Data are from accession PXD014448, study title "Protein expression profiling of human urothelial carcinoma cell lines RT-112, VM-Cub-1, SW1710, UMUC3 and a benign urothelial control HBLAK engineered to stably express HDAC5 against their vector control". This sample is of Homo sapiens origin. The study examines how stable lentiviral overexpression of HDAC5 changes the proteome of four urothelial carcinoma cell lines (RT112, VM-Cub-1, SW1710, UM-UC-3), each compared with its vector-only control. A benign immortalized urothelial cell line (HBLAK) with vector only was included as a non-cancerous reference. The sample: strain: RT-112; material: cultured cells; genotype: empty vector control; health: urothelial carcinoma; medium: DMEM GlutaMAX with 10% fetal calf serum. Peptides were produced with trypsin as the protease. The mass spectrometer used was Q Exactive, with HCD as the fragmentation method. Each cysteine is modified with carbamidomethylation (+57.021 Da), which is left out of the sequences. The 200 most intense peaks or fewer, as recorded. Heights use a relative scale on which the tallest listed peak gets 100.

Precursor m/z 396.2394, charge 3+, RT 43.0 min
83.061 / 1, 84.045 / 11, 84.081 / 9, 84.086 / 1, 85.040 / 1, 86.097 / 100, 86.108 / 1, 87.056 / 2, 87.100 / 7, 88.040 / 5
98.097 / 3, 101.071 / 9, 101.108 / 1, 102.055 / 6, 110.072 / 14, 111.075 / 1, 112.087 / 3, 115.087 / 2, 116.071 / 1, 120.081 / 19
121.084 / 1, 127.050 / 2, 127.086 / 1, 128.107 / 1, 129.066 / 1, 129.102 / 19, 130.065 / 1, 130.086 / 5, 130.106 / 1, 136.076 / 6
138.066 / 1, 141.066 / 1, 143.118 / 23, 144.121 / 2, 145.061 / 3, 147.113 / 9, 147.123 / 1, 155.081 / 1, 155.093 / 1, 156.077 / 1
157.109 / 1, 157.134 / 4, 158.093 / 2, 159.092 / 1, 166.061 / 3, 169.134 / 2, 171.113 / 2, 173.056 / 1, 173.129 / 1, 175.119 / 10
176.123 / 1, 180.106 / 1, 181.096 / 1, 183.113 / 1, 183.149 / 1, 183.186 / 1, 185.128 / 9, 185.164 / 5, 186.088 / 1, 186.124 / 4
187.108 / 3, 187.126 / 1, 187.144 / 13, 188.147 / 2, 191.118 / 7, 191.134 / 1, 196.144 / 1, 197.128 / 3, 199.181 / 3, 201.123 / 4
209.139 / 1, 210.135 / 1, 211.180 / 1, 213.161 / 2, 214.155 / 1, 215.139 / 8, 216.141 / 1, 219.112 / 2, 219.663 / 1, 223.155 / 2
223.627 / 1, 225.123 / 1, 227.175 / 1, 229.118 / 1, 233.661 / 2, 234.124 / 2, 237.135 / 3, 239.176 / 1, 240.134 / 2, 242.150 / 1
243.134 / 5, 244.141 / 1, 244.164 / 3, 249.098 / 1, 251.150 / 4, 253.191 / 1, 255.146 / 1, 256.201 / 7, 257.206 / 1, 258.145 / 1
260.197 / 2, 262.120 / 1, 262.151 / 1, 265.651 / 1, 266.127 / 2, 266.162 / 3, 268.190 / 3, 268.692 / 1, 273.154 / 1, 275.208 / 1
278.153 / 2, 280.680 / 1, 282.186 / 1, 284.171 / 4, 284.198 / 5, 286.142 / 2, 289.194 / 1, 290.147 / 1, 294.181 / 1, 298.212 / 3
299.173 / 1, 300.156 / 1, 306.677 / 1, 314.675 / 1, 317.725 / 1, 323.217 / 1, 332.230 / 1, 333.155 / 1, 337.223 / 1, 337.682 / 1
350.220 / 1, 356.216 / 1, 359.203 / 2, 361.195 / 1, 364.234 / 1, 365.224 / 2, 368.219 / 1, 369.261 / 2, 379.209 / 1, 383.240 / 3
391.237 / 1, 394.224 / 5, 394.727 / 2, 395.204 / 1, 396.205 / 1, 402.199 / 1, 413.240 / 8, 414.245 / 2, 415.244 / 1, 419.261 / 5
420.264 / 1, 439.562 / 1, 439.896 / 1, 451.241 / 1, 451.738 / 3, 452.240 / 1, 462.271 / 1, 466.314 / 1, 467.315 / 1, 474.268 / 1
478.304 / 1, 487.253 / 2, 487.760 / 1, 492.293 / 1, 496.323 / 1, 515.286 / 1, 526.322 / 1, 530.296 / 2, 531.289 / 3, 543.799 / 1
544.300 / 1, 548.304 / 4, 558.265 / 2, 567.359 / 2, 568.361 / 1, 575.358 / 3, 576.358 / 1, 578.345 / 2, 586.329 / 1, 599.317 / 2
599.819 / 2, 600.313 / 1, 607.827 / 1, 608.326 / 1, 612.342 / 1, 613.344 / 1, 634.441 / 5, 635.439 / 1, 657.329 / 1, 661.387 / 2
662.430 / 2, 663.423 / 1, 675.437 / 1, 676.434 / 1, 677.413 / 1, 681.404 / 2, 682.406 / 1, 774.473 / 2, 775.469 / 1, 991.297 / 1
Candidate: IPPGIPPGVPSR
Confidence: 30%
Lower-ranked matches: none
Measured neutral mass: 1185.696 Da
Marked peaks:
86.10	imm(L/I)
87.10	imm(L/I) M+1
112.09	imm(R-NH3)
157.11	y1-H2O
158.09	y1-NH3
175.12	y1
176.12	y1 M+1
180.11	y3++
183.15	a2
244.14	y2-H2O
258.15	y5++
262.15	y2
306.68	y6++
337.22	a4
359.20	y3
365.22	b4
462.27	internal PPGIP
478.30	b5
515.29	y5
575.36	b6
576.36	b6 M+1
612.34	y6